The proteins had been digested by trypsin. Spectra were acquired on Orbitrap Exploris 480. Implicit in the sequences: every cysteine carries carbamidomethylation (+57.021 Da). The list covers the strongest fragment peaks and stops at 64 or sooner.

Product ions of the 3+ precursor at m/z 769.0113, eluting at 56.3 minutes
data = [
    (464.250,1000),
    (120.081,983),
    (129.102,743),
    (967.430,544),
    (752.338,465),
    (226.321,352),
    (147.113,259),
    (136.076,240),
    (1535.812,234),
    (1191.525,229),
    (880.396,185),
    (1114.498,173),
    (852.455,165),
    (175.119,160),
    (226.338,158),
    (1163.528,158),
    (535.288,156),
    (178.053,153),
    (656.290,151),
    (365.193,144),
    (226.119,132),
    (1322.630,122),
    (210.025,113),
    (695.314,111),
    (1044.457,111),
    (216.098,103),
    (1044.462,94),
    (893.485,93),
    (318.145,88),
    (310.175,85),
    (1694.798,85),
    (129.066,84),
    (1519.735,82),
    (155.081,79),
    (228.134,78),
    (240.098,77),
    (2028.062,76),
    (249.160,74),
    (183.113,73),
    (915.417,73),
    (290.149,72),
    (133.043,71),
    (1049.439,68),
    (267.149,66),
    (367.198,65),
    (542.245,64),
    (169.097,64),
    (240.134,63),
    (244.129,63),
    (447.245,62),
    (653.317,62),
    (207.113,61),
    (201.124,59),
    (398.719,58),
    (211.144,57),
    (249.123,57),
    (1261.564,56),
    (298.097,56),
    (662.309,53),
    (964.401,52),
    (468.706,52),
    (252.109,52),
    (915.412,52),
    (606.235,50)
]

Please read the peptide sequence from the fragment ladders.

The neutral mass is 2304.012 Da for the 3+ precursor at m/z 769.0113.

Series: y; read from: C-terminus; start: water plus a proton (19.018):
y1 147.113: +128.095 = K
y2 310.175: +163.062 = Y
y3 367.198: +57.023 = G
y4 464.250: +97.052 = P
y5 535.288: +71.038 = A
y6 695.314: +160.026 = C(+57.02)
y7 752.338: +57.024 = G
y8 880.396: +128.058 = Q
y9 967.430: +87.034 = S
y10 1114.498: +147.068 = F
y11 1261.564: +147.066 = F
Subtracting the last y ion from MH+: 1043.46 = an unread stretch

b ions, from the N-terminus, starting at a proton (1.007):
b2 228.134: +227.127 = a gap, perhaps A + R, or L/I + N, or Q + V
b3 365.193: +137.059 = H
b5 653.317: +288.124 = a gap, perhaps C(+57.02) + K
b7 915.412: +262.095 = a gap, perhaps D + F, or M + M
b8 1044.457: +129.045 = E
b9 1191.525: +147.068 = F

Sequence with mass gaps: [227.127 Da]H[288.124 Da][262.095 Da]EFFSQGCAPGYK.

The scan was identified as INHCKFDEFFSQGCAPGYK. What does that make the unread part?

227.127: IN, 227.127 by calculation
288.124: C(cam)K, 288.126 by calculation
262.095: FD, 262.095 by calculation
Its calculated mass is 2304.009 Da, and the precursor gives 2304.012.

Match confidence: 0.99
Identified fragments:
- 120.081: imm(F)
- 129.102: y1-H2O
- 133.043: imm(C(cam))
- 136.076: imm(Y)
- 147.113: y1
- 155.081: int(PG)
- 169.097: int(AP)
- 216.098: int(SQ)
- 226.119: int(APG)
- 228.134: b2
- 252.109: int(NH)
- 298.097: int(HC)
- 310.175: y2
- 318.145: int(PGY)
- 365.193: b3
- 367.198: y3
- 464.250: y4
- 535.288: y5
- 653.317: b5
- 695.314: y6
- 752.338: y7
- 880.396: y8
- 915.412: b7
- 967.430: y9
- 1044.457: b8
- 1114.498: y10
- 1163.528: a9
- 1191.525: b9
- 1261.564: y11